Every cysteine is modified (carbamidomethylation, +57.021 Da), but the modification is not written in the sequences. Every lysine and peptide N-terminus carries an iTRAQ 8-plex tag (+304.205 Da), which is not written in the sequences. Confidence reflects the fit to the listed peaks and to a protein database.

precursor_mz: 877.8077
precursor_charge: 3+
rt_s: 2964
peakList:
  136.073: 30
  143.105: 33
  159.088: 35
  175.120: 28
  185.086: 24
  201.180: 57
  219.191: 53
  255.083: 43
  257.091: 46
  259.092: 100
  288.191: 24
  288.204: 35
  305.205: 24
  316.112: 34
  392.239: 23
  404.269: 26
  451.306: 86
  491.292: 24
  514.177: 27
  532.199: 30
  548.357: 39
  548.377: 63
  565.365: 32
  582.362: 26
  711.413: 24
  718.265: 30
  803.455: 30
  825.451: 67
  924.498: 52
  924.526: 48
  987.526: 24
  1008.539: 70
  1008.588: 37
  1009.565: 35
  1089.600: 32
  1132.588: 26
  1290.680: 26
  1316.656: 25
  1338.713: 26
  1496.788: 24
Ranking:
1. VSPSQTTTTTTTLPLTFFDIR, 0.60
Peaks accounted for: 175.120 -> y1, 288.204 -> y2, 803.455 -> b5, 987.526 -> b7-H2O, 1008.539 -> y8, 1290.680 -> b10-H2O

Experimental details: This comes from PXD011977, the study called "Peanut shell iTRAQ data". Sampled organism(s): Arachis hypogaea. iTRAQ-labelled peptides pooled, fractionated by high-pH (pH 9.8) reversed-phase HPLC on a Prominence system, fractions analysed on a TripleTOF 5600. Sample conditions: run type: fraction series; material: shell; extract: high-pH reversed-phase peptide fraction; itraq channels: mixed treatment conditions. The protein sample was treated with trypsin for digestion. Instrument for these spectra: TripleTOF 5600.